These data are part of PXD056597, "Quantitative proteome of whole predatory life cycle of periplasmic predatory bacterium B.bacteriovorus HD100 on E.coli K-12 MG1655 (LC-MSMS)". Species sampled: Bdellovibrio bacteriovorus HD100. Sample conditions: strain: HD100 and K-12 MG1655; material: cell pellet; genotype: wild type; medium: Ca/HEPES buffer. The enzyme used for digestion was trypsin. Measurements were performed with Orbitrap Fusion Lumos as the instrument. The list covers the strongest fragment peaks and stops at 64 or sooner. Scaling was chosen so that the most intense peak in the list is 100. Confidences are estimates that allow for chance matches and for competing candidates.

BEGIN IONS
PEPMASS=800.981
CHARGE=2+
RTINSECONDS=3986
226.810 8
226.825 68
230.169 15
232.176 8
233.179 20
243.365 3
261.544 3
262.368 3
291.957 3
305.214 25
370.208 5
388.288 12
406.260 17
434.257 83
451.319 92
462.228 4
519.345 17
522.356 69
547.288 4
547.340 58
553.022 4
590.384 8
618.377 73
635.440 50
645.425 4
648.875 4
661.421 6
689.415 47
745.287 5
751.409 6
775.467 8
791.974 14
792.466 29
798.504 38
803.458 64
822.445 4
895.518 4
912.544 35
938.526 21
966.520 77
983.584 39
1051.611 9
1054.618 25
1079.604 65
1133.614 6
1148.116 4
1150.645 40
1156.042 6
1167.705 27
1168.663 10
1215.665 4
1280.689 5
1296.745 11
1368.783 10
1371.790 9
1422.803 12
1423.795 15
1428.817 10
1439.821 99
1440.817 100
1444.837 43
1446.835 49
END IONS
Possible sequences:
  [+304.2071]-ELAANYLAK[+304.2071] (high, 99%)
Formula: C61[13C]14H123N13[15N]4O20 | Calculated mass: 1599.9481 Da | Explained intensity: 65% | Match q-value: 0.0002 | From protein: Adventurous gliding motility protein U (agmU, Q6MMZ1) | Location: 498-506 | Observed mass: 1599.947 Da | Order not fixed by the main ion series: none
Marked peaks: 451.319 [y1]; 434.257 [b1]; 966.520 [b6]; 618.377 [b3]; 522.356 [y2]; 1079.604 [b7]; 803.458 [b5]; 547.340 [b2]; 635.440 [y3]; 689.415 [b4]; 1150.645 [b8]; 983.584 [y6]; 798.504 [y4]; 912.544 [y5]; 792.466 [precursor-NH3++]; 1167.705 [y8]; 1054.618 [y7]; 305.214 [tag ion]; 938.526 [a6]; 519.345 [a2]; 406.260 [a1]; 791.974 [precursor-H2O++]; 1051.611 [a7]; 775.467 [a5]; 590.384 [a3]; 661.421 [a4]; 1133.614 [b8-NH3]; 370.208 [LAAN internal]; 895.518 [y5-NH3]